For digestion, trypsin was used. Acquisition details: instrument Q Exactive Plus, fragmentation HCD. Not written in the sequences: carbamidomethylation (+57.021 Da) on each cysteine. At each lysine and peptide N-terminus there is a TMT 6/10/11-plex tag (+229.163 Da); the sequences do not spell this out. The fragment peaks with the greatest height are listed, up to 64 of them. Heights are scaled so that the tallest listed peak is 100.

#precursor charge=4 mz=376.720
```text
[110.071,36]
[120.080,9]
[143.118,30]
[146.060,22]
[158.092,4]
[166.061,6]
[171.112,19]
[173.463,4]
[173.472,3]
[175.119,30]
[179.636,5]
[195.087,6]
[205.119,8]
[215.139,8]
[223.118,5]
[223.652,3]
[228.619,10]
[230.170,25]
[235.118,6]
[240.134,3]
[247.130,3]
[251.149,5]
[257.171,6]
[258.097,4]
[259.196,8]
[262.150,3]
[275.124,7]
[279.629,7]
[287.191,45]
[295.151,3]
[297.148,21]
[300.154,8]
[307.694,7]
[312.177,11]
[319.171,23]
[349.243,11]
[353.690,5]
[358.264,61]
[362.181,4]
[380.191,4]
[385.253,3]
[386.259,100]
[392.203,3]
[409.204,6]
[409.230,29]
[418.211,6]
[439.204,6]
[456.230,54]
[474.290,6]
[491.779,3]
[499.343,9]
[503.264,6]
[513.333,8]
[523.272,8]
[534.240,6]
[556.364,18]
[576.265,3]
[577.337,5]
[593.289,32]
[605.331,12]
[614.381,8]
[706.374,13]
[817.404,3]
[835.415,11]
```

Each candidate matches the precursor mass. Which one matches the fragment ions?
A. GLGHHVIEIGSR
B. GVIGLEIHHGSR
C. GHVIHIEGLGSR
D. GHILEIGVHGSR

B = GVIGLEIHHGSR. Ion types: b and y; matched: 4 for A, 16 for B, 4 for C and 6 for D.

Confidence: 99%
Peak assignments:
110.071: immonium H
143.118: IG-CO internal
158.092: y1-NH3
171.112: IG internal
175.119: y1
195.087: HG internal
228.619: y4 2+
230.170: intact tag
247.130: HH-CO internal
251.149: IH internal
259.196: a1
262.150: y2
275.124: HH internal
287.191: b1
297.148: y5 2+
300.154: GLE internal
319.171: y3
353.690: y6 2+
358.264: a2
362.181: EIH-H2O internal
380.191: EIH internal
386.259: b2
409.204: y7-H2O 2+
418.211: y7 2+
439.204: y4-NH3
456.230: y4
499.343: b3
503.264: y9 2+
556.364: b4
576.265: y5-NH3
593.289: y5
706.374: y6
817.404: y7-H2O
835.415: y7